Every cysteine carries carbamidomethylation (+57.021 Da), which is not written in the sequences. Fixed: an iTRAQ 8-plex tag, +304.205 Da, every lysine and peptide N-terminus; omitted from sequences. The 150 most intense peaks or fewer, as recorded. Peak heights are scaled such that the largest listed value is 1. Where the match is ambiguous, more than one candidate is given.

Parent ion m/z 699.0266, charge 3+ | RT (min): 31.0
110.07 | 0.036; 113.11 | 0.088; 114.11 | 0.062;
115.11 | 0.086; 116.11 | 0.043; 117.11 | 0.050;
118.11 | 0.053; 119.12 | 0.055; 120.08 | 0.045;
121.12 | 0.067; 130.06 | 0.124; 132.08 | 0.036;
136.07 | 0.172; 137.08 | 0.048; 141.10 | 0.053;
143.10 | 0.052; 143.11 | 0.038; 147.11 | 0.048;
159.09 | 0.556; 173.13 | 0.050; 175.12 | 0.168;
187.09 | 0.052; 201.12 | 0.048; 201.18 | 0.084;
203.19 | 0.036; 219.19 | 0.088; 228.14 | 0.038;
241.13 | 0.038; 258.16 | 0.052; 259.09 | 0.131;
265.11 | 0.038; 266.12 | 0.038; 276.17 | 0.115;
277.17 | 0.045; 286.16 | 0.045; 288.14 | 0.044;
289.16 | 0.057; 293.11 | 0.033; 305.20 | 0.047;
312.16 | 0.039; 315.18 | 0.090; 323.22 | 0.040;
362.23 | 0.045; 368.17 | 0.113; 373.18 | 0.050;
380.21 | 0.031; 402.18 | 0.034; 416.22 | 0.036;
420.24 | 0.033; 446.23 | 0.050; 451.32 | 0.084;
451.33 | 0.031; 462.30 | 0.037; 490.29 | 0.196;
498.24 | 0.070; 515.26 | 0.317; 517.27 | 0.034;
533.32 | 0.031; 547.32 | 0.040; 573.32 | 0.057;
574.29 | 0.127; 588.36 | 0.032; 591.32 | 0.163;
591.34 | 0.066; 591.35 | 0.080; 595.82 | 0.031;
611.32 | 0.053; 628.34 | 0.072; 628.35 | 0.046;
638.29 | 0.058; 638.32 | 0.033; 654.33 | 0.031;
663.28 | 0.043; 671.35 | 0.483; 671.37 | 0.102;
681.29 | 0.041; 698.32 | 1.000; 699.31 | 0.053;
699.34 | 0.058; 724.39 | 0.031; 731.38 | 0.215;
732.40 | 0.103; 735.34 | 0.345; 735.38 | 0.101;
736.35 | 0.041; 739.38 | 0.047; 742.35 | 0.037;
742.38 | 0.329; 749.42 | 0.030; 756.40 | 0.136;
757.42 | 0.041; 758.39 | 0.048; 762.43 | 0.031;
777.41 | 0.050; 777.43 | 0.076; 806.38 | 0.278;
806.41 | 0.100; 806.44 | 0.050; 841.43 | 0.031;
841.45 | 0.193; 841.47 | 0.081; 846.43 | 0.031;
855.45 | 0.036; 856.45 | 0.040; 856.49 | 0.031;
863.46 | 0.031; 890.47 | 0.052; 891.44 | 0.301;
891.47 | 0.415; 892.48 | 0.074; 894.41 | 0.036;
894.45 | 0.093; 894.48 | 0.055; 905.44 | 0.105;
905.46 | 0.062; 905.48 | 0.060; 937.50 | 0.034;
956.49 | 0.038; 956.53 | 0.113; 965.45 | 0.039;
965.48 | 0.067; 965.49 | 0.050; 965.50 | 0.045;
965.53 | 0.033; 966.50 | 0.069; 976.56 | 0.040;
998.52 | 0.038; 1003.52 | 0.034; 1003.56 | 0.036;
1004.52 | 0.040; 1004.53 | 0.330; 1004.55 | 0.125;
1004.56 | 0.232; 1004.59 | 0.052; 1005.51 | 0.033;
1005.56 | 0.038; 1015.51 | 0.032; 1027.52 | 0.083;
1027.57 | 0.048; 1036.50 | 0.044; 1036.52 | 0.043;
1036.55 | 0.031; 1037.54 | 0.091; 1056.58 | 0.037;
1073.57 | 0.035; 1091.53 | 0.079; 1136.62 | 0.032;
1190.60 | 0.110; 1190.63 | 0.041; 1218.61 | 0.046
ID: GQTWNLWVAPGTTM[+15.9949]GR, tentative; or GQTWNIWVAPGTTM[+15.9949]GR, tentative
Measured neutral mass: 2094.058 Da
Annotation under the best match: 113.11 -> tag reporter, 114.11 -> tag reporter, 115.11 -> tag reporter, 116.11 -> tag reporter, 117.11 -> tag reporter, 118.11 -> tag reporter, 119.12 -> tag reporter, 121.12 -> tag reporter, 159.09 -> imm W, 175.12 -> y1, 315.18 -> y3-CH4SO, 362.23 -> b1, 368.17 -> y7++, 462.30 -> a2, 490.29 -> b2, 515.26 -> int TWNL, 517.27 -> y5-CH4SO, 573.32 -> b3-H2O, 574.29 -> y6-CH4SO, 591.34 -> b3, 638.29 -> y6, 671.35 -> y7-CH4SO, 735.34 -> y7, 736.35 -> y7 M+1, 742.38 -> y8-CH4SO, 749.42 -> a4, 777.43 -> b4, 806.38 -> y8, 841.45 -> y9-CH4SO, 863.46 -> a5, 891.47 -> b5, 905.44 -> y9, 1004.55 -> b6, 1091.53 -> y10, 1190.63 -> b7

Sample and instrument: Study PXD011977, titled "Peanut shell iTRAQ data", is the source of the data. This one is from Arachis hypogaea. Digestion: trypsin. Note that the instrument was TripleTOF 5600.